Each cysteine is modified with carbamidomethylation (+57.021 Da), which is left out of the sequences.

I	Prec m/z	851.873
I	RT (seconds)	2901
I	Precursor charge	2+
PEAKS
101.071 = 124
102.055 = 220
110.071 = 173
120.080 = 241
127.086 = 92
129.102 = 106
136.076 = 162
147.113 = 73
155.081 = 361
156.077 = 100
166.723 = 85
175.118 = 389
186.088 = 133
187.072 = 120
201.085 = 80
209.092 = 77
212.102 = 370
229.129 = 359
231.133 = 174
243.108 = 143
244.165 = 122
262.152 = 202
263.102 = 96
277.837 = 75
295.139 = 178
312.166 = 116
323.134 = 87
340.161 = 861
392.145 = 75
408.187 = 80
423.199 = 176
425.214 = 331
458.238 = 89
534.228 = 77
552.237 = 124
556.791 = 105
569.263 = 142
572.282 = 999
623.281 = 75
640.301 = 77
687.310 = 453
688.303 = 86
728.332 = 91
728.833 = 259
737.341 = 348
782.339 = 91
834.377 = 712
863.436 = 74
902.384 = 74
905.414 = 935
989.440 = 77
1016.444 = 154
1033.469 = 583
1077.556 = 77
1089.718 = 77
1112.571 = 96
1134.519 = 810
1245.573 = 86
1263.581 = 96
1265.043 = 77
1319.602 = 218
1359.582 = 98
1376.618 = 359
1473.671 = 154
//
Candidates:
1) (+43.01)-GEPGGQTQAFDFYSR - 99%
Modifications: carbamylation on the N-terminus
From protein: Phenazine biosynthesis-like domain-containing protein (PBLD, P30039)
Residues: 202-216
Organism: Homo sapiens
Neutral mass: 1701.731 Da
Annotation:
imm(Q): 101.071
imm(E): 102.055
imm(F): 120.080
int(PG-CO): 127.086
imm(Y): 136.076
int(PG): 155.081
y1: 175.118
int(GQ): 186.088
int(PGG): 212.102
int(GGQ): 243.108
y2: 262.152
int(FD): 263.102
int(PGGQ): 340.161
y3-NH3: 408.187
y3: 425.214
int(PGGQTQ): 569.263
y4: 572.282
y10-NH3++: 623.281
y5: 687.310
y13-H2O++: 728.332
y13-NH3++: 728.833
y13++: 737.341
y6: 834.377
y7: 905.414
b10: 1016.444
y8: 1033.469
y9: 1134.519
y11: 1319.602
y12: 1376.618
y13: 1473.671

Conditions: Origin (species): Homo sapiens. Experimental condition: clinical group: histologically normal; time: adult; material: liver; extract: basic reversed-phase peptide fractionation; method: basic reversed-phase fractionation, LTQ Orbitrap Velos; fraction: 14. The peptides come from proteins digested with trypsin. Dissociation method: HCD.